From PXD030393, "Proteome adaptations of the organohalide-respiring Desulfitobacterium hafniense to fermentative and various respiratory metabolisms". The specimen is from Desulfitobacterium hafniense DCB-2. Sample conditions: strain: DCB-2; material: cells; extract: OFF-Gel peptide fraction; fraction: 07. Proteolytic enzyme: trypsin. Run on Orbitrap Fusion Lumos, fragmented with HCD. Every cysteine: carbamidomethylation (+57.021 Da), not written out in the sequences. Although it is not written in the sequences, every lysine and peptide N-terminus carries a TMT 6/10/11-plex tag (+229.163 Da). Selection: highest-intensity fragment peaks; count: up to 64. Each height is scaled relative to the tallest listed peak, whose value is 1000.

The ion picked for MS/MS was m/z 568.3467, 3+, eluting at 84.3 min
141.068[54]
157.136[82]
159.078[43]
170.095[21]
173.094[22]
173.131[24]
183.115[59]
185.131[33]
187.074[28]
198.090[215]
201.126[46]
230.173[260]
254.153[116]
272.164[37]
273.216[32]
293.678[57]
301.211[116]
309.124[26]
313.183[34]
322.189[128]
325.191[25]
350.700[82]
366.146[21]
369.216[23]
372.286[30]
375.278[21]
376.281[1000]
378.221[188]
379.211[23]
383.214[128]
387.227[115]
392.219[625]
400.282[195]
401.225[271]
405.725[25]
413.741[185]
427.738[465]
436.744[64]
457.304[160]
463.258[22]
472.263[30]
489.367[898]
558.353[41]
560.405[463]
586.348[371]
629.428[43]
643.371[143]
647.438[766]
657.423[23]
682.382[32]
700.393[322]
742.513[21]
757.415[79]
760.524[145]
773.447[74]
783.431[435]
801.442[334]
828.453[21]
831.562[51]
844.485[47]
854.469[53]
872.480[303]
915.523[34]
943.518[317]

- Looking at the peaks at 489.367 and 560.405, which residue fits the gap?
  The spacing comes out at 71.038. That corresponds to alanine (A), residue mass 71.037.

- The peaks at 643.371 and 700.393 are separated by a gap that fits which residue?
  With a residue mass of 57.021, glycine (G) matches the gap of 57.022.

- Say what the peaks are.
  376.281 (y1 +K), 489.367 (y2 +I), 560.405 (y3 +A), 647.438 (y4 +S), 760.524 (y5 +L), 831.562 (y6 +A), 301.211 (b1 +A), 400.282 (b2 +V), 457.304 (b3 +G), 586.348 (b4 +E), 643.371 (b5 +G), 700.393 (b6 +G), 801.442 (b7 +T), 872.480 (b8 +A), 943.518 (b9 +A), 629.428 (y4-H2O), 742.513 (y5-H2O), 682.382 (b6-H2O), 783.431 (b7-H2O), 854.469 (b8-H2O), 273.216 (a1), 372.286 (a2), 558.353 (a4), 773.447 (a7), 844.485 (a8), 915.523 (a9), 141.068 (int(GT-H2O)), 157.136 (int(AL-CO)), 159.078 (int(GT)), 173.094 (int(TA)), 173.131 (int(LS-CO)), 183.115 (int(LS-H2O)), 185.131 (int(AL)), 187.074 (int(GE)), 201.126 (int(LS)), 254.153 (int(ALS-H2O)), 272.164 (int(ALS)), 230.173 (whole tag)

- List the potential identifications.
  AVGEGGTAALSAIK
Assignment confidence: very strong
Alternative assignments: none close